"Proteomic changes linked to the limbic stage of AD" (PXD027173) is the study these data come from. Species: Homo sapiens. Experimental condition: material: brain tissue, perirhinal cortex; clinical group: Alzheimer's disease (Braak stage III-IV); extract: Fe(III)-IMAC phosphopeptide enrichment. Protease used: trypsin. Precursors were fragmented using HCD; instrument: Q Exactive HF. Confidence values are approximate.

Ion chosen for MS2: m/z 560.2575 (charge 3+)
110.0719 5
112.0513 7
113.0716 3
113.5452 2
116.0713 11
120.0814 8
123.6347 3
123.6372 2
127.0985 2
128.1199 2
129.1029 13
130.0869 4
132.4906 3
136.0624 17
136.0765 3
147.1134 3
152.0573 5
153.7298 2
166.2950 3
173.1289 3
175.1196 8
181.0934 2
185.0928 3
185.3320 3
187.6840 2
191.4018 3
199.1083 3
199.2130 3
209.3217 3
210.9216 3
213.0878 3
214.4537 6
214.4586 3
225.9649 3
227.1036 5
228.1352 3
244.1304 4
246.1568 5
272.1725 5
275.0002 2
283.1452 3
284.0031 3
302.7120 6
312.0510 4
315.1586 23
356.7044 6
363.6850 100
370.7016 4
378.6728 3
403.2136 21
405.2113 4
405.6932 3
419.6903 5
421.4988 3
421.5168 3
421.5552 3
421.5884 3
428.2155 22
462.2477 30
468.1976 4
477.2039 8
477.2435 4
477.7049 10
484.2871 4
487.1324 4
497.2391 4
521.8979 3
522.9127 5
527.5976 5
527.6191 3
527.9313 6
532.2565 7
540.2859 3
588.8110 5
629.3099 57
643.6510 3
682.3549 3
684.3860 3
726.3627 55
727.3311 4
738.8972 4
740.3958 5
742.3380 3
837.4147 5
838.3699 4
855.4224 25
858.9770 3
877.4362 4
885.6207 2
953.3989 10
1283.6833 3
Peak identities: 175.12 y1, 403.21 y3, 532.26 y4, 629.31 y5, 315.16 y5++, 726.36 y6, 363.69 y6++, 244.13 b2, 838.37 b7, 419.69 b7++, 953.40 b8, 477.20 b8++, 227.10 b2-NH3, 740.40 b7-H3PO4, 370.70 b7-H3PO4++, 855.42 b8-H3PO4, 428.22 b8-H3PO4++, 468.20 b8-H2O++, 527.60 precursor-H3PO4+++, 185.09 int DP-CO, 213.09 int DP, 527.93 precursor-H3PO4+++ isotope
Best hit: KDS(ph)KGELDPPEPMR, 99%
Modifications: phosphorylation on S3 | Molecular formula: C67H112N19O27PS | Theoretical neutral mass: 1677.7433 Da | Matched intensity: 56% | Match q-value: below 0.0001 | Protein's organism: Homo sapiens | Measured neutral mass: 1677.751 Da | Stretches of unproven order: K1-D2, S3-L7, P12-M13